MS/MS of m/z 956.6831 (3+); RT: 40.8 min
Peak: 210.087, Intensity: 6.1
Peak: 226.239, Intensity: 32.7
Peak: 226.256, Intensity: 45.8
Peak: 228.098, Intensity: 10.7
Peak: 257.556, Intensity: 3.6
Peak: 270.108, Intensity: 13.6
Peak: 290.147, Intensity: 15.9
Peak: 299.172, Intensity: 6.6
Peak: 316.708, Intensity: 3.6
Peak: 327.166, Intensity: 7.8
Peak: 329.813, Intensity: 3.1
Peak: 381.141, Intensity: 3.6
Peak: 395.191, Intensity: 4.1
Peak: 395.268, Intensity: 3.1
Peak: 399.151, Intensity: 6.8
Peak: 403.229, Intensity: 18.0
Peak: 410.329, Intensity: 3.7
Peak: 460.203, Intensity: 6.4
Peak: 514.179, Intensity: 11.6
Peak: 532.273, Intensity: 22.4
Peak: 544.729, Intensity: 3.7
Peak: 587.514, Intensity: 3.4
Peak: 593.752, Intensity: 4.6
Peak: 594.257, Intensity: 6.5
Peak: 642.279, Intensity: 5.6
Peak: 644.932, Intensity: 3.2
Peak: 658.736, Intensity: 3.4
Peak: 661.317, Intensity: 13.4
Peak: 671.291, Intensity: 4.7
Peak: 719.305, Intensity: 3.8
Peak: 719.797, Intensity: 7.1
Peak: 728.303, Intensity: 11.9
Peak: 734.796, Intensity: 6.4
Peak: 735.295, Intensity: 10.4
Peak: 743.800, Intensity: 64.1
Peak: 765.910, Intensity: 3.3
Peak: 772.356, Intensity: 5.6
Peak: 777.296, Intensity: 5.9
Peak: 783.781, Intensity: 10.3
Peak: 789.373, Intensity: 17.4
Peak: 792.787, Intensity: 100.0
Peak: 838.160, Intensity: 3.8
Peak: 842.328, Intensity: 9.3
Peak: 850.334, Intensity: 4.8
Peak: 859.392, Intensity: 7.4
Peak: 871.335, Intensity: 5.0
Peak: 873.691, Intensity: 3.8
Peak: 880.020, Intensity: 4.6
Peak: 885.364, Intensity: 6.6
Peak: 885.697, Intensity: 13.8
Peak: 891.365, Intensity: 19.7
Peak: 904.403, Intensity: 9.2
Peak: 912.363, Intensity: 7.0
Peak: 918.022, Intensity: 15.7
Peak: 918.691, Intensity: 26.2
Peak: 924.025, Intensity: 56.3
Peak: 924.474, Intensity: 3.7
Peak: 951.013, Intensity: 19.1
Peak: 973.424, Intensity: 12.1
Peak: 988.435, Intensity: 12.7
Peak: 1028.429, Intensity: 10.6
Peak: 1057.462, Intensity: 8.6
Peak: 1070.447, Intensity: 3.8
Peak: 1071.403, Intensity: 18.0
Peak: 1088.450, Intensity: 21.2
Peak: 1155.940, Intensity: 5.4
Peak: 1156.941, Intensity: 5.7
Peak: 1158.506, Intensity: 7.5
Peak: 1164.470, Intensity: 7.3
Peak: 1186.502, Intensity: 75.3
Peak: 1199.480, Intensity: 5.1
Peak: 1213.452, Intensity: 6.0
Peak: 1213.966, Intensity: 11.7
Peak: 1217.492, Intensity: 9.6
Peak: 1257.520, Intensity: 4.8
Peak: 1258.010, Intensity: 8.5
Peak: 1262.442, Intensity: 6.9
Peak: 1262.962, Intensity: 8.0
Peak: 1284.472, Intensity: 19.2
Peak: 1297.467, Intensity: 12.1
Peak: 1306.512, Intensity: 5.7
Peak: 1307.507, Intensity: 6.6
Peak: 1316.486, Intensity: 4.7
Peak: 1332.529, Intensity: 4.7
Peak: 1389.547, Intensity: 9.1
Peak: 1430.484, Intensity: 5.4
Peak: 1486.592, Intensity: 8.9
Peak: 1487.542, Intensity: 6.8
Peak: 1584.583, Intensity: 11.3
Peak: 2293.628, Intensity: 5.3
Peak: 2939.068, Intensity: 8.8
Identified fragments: 792.79 (y13++), 1186.50 (b11-H3PO4), 743.80 (y13-H3PO4++), 924.03 (p-H3PO4+++), 532.27 (y4), 1088.45 (y9-H3PO4), 1284.47 (b11), 951.01 (p-NH3+++), 1071.40 (y8), 403.23 (y3), 789.37 (y6), 290.15 (y2), 270.11 (internal PGD), 661.32 (y5), 988.44 (b9), 1297.47 (y10-H2O), 973.42 (y8-H3PO4), 728.30 (b14-H3PO4++), 514.18 (internal PGDED), 1584.58 (y13), 228.10 (b3-H2O), 783.78 (y13-H2O++), 1217.49 (y10-H3PO4), 904.40 (y7), 1389.55 (y12-H3PO4), 1486.59 (y13-H3PO4), 1057.46 (b10-H3PO4), 327.17 (b4-H2O), 859.39 (b8), 1262.44 (y20++), 399.15 (internal EPGD), 1487.54 (y12), 594.26 (b11-H3PO4++ M+1), 460.20 (b5), 1213.45 (y20-H3PO4++), 777.30 (b14++), 1306.51 (y22-H3PO4++), 772.36 (y6-NH3), 642.28 (b12-H3PO4++), 1155.94 (y19-H3PO4++), 1430.48 (y11), 850.33 (b16-H3PO4++), 1332.53 (y11-H3PO4), 593.75 (b11-H3PO4++), 395.19 (y6++), 544.73 (y9-H3PO4++)
Best match: GTSVDNREES(ph)EPGDEDS(ph)DQEELDR, 99%
Mods: phosphorylation on S10 and phosphorylation on S17
Chemical formula: C104H164N32O59P2
Cleavages seen: 15 of 23
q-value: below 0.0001
Residues the ladder does not order: G1-V4, N6-E8, S10-E11, E15-D16, D23-R24

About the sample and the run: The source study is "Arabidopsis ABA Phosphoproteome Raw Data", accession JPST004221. The sample originates from Arabidopsis thaliana. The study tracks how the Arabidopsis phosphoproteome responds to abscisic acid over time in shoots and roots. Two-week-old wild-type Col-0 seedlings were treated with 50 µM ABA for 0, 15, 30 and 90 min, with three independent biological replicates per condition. The digestion used trypsin. The spectra come from Q Exactive, and fragmentation was by HCD.